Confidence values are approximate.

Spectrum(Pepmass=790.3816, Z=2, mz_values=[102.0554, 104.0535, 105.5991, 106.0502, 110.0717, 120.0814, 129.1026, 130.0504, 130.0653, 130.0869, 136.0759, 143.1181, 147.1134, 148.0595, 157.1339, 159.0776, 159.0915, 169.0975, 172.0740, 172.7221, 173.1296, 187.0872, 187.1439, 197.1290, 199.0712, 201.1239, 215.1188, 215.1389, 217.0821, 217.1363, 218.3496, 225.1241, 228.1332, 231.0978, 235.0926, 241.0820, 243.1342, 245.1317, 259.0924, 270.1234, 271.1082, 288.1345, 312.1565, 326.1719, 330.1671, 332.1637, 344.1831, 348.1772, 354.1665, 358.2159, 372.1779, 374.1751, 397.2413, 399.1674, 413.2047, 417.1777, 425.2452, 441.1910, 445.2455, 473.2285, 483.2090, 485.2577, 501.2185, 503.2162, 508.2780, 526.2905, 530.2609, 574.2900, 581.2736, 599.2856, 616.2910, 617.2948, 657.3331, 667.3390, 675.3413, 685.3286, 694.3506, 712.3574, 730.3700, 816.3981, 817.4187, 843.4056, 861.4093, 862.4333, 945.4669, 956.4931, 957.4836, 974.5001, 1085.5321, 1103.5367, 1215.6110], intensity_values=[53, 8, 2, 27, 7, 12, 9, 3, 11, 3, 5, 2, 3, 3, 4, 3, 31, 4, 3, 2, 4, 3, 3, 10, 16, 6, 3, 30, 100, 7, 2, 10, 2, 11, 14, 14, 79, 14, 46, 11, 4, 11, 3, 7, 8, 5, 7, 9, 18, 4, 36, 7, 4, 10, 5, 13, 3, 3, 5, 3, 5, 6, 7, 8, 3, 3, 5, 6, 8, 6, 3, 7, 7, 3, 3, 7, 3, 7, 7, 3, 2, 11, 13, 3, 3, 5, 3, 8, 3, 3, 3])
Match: WTELSLMIEELES (confidence 0.99)
Calculated mass: 1578.7487 Da | Mass error: -0.0 ppm | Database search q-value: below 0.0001 | Order taken from the database: W1-T2
Interpreted peaks:
Imm-E	102.06
Imm-M	104.05
y1	106.05
Imm-W	159.09
y2-18	217.08
y2	235.09
b2-18	270.12
b2	288.13
internal-TEL-18	326.17
y3-18	330.17
internal-SLM	332.16
internal-TEL	344.18
y3	348.18
internal-IEE-18	354.17
internal-LMI	358.22
internal-IEE	372.18
internal-MIE	374.18
b3-18	399.17
b3	417.18
internal-LSLM	445.25
internal-IEEL	485.26
internal-EELE	501.22
internal-MIEE	503.22
b4	530.26
b5-18	599.29
b5	617.29
b6-18	712.36
b6	730.37
b7-18	843.41
b7	861.41
y8-18	945.47
b8-18	956.49
b8	974.50
b9-18	1085.53
b9	1103.54

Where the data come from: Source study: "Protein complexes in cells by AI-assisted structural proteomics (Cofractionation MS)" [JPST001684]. Sample source (organism): Bacillus subtilis subsp. subtilis str. 168. Protein digestion was performed with trypsin. Instrument for these spectra: Q Exactive.